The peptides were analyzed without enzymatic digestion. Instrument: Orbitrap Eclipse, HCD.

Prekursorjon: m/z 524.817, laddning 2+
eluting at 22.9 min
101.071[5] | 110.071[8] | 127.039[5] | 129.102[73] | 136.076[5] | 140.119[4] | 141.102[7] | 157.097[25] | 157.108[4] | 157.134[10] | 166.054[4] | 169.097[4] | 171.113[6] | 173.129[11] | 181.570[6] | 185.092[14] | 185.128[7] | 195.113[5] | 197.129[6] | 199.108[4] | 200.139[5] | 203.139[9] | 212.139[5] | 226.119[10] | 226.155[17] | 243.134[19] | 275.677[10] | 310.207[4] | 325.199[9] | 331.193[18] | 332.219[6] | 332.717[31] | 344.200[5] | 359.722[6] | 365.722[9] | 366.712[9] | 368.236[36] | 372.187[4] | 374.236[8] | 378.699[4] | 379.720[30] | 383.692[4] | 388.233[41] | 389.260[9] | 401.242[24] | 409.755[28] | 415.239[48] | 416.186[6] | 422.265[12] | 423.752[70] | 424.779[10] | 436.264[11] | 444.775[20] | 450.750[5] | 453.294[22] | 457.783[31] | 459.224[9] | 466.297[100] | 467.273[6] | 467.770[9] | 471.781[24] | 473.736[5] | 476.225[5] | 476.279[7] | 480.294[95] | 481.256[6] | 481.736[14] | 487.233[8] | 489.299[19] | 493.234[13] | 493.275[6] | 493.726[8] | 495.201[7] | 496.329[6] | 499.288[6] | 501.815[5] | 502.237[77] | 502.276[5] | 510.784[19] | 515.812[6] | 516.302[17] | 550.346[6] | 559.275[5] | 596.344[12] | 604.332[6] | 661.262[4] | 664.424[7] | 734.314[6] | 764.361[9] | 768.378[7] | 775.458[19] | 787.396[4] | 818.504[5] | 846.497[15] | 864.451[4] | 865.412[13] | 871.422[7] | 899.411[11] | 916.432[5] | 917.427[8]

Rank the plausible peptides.
APRKPPQALA
ID confidence: 99%

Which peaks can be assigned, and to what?
- 480.294: b9++
- 423.752: b8++
- 415.239: b8-NH3++
- 388.233: b7++
- 379.720: b7-NH3++
- 471.781: b9-NH3++
- 453.294: b4
- 489.299: y9++
- 775.458: b7
- 516.302: precursor-NH3++
- 846.497: b8
- 596.344: y6
- 436.264: b4-NH3
- 275.677: b5++
- 325.199: b3
- 203.139: y2
- 141.102: a2
- 185.128: y2-H2O
- 515.812: precursor-H2O++
- 499.288: y5
- 550.346: b5
- 818.504: a8
- 101.071: Q immonium
- 169.097: b2

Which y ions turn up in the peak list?
y2, y5, y6 and y9.

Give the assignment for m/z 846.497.
m/z 846.497 is identified as b8, representing the first 8 residues (APRKPPQA), charge 1+.

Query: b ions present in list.
b2, b3, b4, b5, b7, b8 and b9.